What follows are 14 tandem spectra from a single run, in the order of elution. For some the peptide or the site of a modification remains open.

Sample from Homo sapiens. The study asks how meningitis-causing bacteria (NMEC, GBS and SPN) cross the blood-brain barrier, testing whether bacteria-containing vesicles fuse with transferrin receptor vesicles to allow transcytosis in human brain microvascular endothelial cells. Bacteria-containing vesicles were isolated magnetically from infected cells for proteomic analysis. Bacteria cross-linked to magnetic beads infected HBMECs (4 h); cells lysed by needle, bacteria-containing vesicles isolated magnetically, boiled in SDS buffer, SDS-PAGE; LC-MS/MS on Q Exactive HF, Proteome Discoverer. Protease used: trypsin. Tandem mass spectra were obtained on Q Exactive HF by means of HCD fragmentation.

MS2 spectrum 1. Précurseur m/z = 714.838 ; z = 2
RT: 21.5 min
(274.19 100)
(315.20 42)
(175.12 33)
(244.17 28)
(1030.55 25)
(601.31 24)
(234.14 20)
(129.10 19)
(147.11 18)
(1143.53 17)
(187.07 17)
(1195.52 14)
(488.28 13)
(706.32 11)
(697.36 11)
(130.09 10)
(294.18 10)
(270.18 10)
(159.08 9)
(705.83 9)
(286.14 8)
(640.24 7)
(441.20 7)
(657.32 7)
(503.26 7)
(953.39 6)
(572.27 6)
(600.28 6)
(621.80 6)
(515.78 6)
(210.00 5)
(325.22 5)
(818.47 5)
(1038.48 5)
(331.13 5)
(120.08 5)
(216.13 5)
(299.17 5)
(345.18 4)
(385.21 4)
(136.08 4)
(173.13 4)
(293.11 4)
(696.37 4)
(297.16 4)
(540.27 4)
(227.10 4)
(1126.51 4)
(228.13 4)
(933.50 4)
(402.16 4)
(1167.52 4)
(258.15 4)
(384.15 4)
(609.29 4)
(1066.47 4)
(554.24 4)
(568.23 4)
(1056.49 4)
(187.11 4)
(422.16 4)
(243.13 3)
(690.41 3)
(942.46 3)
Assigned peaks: -
Likeliest peptide: unassigned

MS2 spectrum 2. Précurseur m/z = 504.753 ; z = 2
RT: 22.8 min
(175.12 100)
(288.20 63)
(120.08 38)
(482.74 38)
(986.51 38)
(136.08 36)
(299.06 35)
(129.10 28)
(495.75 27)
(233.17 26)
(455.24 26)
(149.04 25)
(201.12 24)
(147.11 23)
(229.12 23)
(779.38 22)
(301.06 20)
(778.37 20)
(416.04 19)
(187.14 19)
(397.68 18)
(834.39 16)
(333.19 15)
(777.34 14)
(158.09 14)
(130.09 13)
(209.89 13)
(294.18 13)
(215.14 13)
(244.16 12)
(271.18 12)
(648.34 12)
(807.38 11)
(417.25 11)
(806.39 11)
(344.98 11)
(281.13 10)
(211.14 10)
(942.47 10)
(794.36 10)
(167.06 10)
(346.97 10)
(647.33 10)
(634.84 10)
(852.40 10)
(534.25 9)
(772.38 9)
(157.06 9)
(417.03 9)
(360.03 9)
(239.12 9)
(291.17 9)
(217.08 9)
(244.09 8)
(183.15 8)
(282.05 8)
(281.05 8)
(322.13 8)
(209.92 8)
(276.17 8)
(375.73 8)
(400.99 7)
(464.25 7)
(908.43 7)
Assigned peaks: -
Likeliest peptide: not identified

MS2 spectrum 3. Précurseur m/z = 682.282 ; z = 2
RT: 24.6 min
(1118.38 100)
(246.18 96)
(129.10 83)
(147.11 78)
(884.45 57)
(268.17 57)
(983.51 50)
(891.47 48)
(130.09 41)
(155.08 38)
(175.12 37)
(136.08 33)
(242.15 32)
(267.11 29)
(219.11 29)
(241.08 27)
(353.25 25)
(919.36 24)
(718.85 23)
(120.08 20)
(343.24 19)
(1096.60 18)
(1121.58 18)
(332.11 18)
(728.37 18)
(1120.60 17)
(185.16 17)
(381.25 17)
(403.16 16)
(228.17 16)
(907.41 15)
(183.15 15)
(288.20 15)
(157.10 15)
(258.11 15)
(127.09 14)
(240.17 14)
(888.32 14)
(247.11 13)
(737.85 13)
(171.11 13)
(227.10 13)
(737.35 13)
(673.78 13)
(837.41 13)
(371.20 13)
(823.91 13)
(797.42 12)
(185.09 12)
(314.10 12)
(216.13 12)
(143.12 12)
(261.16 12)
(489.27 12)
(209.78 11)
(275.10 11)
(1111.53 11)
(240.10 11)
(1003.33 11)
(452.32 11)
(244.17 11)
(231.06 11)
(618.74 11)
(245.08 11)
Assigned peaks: 147.11 -> y1+ +K | 246.18 -> y2+ +V | 919.36 -> y7+ | 231.06 -> b2+ +DD | 332.11 -> b3+ +T | 1118.38 -> b9+ | 129.10 -> y1-H2O+ | 130.09 -> y1-NH3+ | 228.17 -> y2-H2O+ | 314.10 -> b3-H2O+ | 136.08 -> Y immonium
Likeliest peptide: DDTIYEDEDVK + a sodium ion in place of a proton (+21.982 Da) (site open) (prob. 90%)
From protein: Cytochrome b-c1 complex subunit 7 (UQCRB, P14927)
Position in protein: 35-45

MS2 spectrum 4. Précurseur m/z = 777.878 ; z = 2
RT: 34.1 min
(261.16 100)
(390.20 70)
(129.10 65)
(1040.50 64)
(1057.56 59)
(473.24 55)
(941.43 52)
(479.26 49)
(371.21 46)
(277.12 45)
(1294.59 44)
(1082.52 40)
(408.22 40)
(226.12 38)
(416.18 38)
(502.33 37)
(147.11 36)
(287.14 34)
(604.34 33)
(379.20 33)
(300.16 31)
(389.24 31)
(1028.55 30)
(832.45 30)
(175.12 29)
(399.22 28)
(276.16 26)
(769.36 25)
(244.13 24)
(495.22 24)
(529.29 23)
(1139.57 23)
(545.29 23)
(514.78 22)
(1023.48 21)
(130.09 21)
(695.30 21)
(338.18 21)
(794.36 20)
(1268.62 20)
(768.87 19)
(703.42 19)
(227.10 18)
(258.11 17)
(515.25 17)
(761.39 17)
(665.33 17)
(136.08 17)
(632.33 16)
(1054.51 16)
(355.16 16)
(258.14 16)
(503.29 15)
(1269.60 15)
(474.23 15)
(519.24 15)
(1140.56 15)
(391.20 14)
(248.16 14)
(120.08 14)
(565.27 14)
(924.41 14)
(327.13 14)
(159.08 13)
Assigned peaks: 147.11 -> y1+ +K | 261.16 -> y2+ +N | 473.24 -> y4+ +PD | 695.30 -> y6+ +AE[Cation:Na] | 794.36 -> y7+ +V | 941.43 -> y8+ +F | 1040.50 -> y9+ +V | 1139.57 -> y10+ +V | 1268.62 -> y11+ +E | 159.08 -> b2+ +TG | 287.14 -> b3+ +Q | 416.18 -> b4+ +E | 515.25 -> b5+ +V | 761.39 -> b7+ +VF | 1082.52 -> b10+ +VAE[Cation:Na] | 1294.59 -> b12+ +PD | 129.10 -> y1-H2O+ | 130.09 -> y1-NH3+ | 244.13 -> y2-NH3+ | 924.41 -> y8-NH3+ | 1023.48 -> y9-NH3+ | 768.87 -> p-H2O++ | 769.36 -> p-NH3++ | 327.13 -> PDN internal | 120.08 -> F immonium
Likeliest peptide: TGQEVVFVAEPDNK with a sodium ion in place of a proton (+21.982 Da) (unlocalised) (prob. 90%)
From protein: Dolichyl-diphosphooligosaccharide--protein glycosyltransferase subunit 2 (RPN2, P04844)
Position in protein: 443-456

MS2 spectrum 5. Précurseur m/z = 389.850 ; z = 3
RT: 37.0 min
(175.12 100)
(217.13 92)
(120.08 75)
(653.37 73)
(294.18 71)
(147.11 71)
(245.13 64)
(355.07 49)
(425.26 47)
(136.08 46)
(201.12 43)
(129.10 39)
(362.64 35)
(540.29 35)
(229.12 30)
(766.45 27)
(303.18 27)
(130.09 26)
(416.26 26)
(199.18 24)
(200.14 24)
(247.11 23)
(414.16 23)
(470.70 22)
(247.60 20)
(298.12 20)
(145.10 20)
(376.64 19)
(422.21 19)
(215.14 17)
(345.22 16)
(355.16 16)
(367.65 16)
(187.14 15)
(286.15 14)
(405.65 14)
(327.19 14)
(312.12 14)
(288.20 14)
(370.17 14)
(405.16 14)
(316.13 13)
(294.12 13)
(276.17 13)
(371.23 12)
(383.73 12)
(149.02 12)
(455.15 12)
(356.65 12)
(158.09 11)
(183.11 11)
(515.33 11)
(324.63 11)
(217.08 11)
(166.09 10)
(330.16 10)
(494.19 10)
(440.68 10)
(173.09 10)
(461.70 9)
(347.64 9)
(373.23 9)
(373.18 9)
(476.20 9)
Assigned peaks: 175.12 -> y1+ +R | 303.18 -> y2+ +Q | 416.26 -> y3+ +L | 414.16 -> y6++ +D[Cation:Ca]EE | 470.70 -> y7++ +L | 494.19 -> b4+ | 158.09 -> y1-NH3+ | 286.15 -> y2-NH3+ | 405.16 -> y6-H2O++ | 405.65 -> y6-NH3++ | 461.70 -> y7-H2O++ | 200.14 -> a2+
Likeliest peptide: NLLDEELQR, carrying a calcium ion in place of two protons (+37.947 Da) at an undetermined site (prob. 90%)
From protein: Plectin (PLEC, Q15149)
Position in protein: 2340-2348

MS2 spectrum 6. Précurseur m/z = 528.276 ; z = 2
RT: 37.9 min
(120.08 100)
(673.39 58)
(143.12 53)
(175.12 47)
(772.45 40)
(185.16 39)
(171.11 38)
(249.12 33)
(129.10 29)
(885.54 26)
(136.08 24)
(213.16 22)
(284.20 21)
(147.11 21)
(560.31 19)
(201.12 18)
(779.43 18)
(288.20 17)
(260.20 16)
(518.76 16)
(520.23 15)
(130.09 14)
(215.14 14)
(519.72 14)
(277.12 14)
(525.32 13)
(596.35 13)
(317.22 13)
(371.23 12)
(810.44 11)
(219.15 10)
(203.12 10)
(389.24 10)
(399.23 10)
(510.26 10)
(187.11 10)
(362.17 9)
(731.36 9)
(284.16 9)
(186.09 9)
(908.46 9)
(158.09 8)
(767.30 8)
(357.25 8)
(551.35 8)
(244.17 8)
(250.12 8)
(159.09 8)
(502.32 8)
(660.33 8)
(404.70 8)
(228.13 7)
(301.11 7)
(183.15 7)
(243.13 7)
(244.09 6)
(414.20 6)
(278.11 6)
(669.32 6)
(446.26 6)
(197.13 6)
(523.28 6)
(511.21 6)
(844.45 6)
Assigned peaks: 147.11 -> y1+ +K | 260.20 -> y2+ +L | 389.24 -> y3+ +E | 502.32 -> y4+ +I | 779.43 -> y6+ +NY | 908.46 -> y7+ +E | 277.12 -> b2+ +FE | 129.10 -> y1-H2O+ | 130.09 -> y1-NH3+ | 371.23 -> y3-H2O+ | 249.12 -> a2+ | 120.08 -> F immonium | 136.08 -> Y immonium
Likeliest peptide: FENYIELK (prob. 90%)
Cleavages seen: 6 of 7
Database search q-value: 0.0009
From protein: Exocyst complex component 2 (EXOC2, Q96KP1)
Position in protein: 760-767
Residues the ladder does not order: N3-Y4

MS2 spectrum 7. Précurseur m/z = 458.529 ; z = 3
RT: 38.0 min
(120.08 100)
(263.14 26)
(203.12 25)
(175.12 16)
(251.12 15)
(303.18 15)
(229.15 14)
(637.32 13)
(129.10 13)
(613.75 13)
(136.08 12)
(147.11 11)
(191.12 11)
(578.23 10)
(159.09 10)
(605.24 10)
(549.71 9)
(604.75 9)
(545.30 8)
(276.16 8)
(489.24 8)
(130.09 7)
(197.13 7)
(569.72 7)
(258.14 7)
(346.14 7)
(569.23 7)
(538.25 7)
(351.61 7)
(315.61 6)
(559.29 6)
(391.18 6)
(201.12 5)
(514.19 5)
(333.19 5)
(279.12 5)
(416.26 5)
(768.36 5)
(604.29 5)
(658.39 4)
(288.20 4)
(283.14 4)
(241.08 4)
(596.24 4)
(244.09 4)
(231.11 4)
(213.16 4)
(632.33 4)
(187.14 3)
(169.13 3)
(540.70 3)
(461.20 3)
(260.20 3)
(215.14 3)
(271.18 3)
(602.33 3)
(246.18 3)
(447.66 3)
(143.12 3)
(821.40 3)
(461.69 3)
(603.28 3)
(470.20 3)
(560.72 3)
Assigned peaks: 147.11 -> y1+ +K | 333.19 -> y2+ +W | 559.29 -> y4+ +PE | 470.20 -> y7++ +ND[Cation:Ca]L | 578.23 -> y9++ +SE | 613.75 -> y10++ +A | 129.10 -> y1-H2O+ | 130.09 -> y1-NH3+ | 461.20 -> y7-H2O++ | 461.69 -> y7-NH3++ | 569.23 -> y9-H2O++ | 569.72 -> y9-NH3++ | 604.75 -> y10-H2O++ | 605.24 -> y10-NH3++ | 191.12 -> a2+ | 120.08 -> F immonium | 159.09 -> W immonium
Likeliest peptide: FASENDLPEWK + a calcium ion in place of two protons (+37.947 Da) (site open) (prob. 90%)
From protein: Ran-specific GTPase-activating protein (RANBP1, P43487)
Position in protein: 58-68

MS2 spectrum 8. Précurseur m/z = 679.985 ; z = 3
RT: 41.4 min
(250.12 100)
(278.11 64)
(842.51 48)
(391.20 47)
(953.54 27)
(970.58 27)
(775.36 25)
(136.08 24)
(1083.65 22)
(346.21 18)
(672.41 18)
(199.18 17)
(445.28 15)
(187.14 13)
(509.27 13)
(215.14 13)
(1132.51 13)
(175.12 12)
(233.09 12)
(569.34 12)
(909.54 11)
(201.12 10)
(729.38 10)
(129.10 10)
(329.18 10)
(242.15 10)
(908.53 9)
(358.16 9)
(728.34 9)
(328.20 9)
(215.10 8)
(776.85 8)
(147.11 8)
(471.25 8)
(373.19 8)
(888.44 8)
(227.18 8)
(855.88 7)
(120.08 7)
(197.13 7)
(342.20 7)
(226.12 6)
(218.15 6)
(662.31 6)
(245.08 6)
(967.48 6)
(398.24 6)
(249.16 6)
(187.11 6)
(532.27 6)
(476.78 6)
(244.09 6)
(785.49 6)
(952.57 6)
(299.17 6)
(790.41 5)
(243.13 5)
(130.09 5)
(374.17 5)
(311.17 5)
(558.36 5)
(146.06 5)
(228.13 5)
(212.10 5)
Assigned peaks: 147.11 -> y1+ +K | 776.85 -> y13++ | 855.88 -> y15++ +SA | 215.10 -> b2+ +VD | 129.10 -> y1-H2O+ | 130.09 -> y1-NH3+ | 187.11 -> a2+
Likeliest peptide: VDISAPDVDVHGPDWHLK with a calcium ion in place of two protons (+37.947 Da); the site is not settled (prob. 40%); else none of these (prob. 60%)

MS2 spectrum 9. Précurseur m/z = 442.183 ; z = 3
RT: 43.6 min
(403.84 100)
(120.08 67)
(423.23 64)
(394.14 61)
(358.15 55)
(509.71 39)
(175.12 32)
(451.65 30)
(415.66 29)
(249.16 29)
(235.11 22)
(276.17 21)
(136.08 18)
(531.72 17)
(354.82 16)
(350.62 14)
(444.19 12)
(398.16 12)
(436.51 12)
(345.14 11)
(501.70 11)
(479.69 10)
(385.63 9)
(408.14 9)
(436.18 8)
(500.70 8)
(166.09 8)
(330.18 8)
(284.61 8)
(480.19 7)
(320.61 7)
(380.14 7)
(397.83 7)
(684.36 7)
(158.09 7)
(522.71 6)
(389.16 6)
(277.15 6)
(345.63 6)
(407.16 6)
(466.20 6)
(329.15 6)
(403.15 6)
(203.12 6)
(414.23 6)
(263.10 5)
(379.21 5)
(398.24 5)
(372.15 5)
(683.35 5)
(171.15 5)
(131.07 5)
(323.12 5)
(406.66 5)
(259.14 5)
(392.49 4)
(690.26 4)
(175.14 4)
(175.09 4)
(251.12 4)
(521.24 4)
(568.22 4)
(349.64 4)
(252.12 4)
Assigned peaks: 175.12 -> y1+ +R | 276.17 -> y2+ +T | 423.23 -> y3+ +F | 466.20 -> y8++ | 531.72 -> y9++ +M | 354.82 -> y9+++ | 403.84 -> y10+++ +F | 263.10 -> b2+ +DF | 394.14 -> b3+ +M | 158.09 -> y1-NH3+ | 259.14 -> y2-NH3+ | 203.12 -> y3-H2O++ | 522.71 -> y9-H2O++ | 235.11 -> a2+ | 436.18 -> p-H2O+++ | 436.51 -> p-NH3+++ | 120.08 -> F immonium
Likeliest peptide: DFMIQGGDFTR + a calcium ion in place of two protons (+37.947 Da) (site open) (prob. 90%)
From protein: Peptidyl-prolyl cis-trans isomerase B (PPIB, P23284)
Position in protein: 99-109

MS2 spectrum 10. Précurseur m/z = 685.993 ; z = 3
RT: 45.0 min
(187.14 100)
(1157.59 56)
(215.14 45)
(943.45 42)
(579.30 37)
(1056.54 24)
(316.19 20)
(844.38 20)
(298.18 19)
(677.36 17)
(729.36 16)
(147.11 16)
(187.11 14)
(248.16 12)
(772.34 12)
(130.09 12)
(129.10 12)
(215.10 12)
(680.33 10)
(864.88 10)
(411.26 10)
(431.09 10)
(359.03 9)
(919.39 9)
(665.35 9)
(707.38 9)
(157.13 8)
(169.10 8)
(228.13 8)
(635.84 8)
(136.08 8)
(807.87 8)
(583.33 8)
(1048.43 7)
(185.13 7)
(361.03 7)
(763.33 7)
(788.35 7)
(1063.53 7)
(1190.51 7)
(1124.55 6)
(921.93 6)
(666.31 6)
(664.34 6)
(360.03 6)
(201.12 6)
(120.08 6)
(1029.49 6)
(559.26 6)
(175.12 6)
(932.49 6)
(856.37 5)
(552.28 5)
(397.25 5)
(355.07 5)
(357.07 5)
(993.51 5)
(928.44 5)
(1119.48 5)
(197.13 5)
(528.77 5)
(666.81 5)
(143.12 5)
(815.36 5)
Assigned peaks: 147.11 -> y1+ +K | 397.25 -> y3+ +HL | 583.33 -> y4+ +W | 666.31 -> y11++ | 772.34 -> y13++ +PD | 807.87 -> y14++ +A | 864.88 -> y15++ +N | 215.10 -> b2+ +VD | 129.10 -> y1-H2O+ | 130.09 -> y1-NH3+ | 856.37 -> y15-NH3++ | 187.11 -> a2+
Likeliest peptide: VDINAPDVDVQGPDWHLK and a potassium ion in place of a proton (+37.956 Da), position not fixed by the fragments (prob. 40%); else none of these (prob. 60%)

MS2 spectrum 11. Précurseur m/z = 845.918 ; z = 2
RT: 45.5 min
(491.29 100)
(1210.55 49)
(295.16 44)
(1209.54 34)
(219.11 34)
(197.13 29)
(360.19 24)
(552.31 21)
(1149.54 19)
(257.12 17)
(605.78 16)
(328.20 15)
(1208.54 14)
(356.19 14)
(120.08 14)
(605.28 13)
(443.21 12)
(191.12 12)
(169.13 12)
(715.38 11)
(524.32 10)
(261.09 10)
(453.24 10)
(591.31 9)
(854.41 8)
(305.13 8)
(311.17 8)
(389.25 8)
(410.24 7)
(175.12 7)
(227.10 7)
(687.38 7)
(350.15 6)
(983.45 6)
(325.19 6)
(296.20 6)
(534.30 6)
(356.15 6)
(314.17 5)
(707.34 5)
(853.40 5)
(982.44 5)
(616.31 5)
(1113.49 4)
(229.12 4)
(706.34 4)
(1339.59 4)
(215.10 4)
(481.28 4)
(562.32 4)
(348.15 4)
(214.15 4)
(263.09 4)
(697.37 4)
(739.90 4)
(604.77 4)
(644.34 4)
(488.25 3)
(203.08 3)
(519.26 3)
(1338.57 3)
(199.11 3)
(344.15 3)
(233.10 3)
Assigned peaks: -
Likeliest peptide: no peptide assigned

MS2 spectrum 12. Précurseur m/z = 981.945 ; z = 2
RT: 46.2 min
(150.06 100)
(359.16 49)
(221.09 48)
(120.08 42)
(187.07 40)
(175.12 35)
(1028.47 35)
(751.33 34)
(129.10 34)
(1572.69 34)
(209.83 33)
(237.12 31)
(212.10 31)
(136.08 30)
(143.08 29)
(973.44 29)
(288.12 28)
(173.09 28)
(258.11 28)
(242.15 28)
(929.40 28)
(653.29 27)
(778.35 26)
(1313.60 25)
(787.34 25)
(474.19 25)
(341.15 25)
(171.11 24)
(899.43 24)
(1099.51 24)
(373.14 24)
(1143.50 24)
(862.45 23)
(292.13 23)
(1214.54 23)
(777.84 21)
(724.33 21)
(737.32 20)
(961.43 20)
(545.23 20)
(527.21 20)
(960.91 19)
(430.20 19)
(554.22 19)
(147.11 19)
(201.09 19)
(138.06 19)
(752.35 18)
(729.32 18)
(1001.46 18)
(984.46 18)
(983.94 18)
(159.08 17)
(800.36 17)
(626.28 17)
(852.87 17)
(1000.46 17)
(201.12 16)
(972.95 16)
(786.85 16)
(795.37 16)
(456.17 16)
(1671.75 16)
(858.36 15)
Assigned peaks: 150.06 -> y1+ +M | 221.09 -> y2+ +A | 292.13 -> y3+ +A | 173.09 -> b2+ +AT | 359.16 -> b4+ +GE | 430.20 -> b5+ +A | 545.23 -> b6+ +D | 751.33 -> b14++ | 1572.69 -> b15+ +A | 786.85 -> b15++ | 1671.75 -> b16+ +V | 212.10 -> b3-H2O+ | 341.15 -> b4-H2O+ | 527.21 -> b6-H2O+ | 626.28 -> b7-H2O+ | 1001.46 -> b10-H2O+ | 777.84 -> b15-H2O++ | 973.44 -> p-NH3++ | 242.15 -> AVA internal | 258.11 -> GEA internal | 288.12 -> TGE internal | 373.14 -> GEAD internal | 120.08 -> F immonium | 787.34 -> b15++ M+1
Likeliest peptide: ATGEADVEFVTHEDAVAAM (prob. 99%)
Cleavages seen: 9 of 18
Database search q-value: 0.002
From protein: Heterogeneous nuclear ribonucleoprotein H3 (HNRNPH3, P31942)
Position in protein: 233-251
Residues the ladder does not order: A1-T2, G3-E4, V7-D14

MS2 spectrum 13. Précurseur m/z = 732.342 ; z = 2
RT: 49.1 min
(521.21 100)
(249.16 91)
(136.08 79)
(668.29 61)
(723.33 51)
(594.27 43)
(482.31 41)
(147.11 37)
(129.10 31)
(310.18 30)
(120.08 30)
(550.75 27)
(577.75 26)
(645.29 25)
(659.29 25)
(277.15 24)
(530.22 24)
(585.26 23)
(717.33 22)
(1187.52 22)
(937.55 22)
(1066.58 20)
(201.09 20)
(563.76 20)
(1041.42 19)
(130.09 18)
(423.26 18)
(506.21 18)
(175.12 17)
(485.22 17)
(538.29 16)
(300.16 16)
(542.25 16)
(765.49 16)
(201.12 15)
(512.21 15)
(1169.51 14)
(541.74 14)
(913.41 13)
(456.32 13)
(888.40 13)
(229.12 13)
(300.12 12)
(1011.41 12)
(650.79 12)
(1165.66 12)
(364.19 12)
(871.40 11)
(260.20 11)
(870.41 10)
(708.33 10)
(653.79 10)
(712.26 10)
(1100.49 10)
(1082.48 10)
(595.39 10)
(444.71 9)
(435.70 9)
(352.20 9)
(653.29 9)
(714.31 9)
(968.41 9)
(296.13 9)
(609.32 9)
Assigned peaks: -
Likeliest peptide: unassigned

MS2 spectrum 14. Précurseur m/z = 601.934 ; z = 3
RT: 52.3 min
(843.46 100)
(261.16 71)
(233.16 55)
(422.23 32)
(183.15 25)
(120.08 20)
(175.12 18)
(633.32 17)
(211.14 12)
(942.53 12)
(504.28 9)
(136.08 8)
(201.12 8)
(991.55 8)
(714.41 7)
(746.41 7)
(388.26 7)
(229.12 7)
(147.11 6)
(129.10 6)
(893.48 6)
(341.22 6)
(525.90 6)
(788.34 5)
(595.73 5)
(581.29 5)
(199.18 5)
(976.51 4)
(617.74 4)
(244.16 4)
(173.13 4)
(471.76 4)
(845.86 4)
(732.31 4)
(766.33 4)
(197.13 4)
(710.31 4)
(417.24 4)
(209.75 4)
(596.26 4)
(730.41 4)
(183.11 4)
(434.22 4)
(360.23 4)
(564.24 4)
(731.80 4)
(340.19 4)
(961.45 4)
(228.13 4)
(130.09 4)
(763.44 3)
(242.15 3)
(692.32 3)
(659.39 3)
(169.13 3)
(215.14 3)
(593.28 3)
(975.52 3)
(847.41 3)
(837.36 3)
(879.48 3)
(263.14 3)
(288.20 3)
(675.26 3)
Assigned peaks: 175.12 -> y1+ +R | 434.22 -> y4+ +GAM | 581.29 -> y5+ +F | 675.26 -> y12++ | 731.80 -> y13++ +L | 788.34 -> y14++ +I | 525.90 -> y14+++ | 845.86 -> y15++ +D | 564.24 -> y15+++ | 229.12 -> b2+ +LD | 837.36 -> b8+ | 692.32 -> y6-H2O+ | 201.12 -> a2+ | 596.26 -> p-NH3+++ | 120.08 -> F immonium | 732.31 -> y13++ M+1
Likeliest peptide: LDILDTAGQEEFGAMR, carrying a calcium ion in place of two protons (+37.947 Da) at an undetermined site (prob. 40%); else none of these (prob. 60%)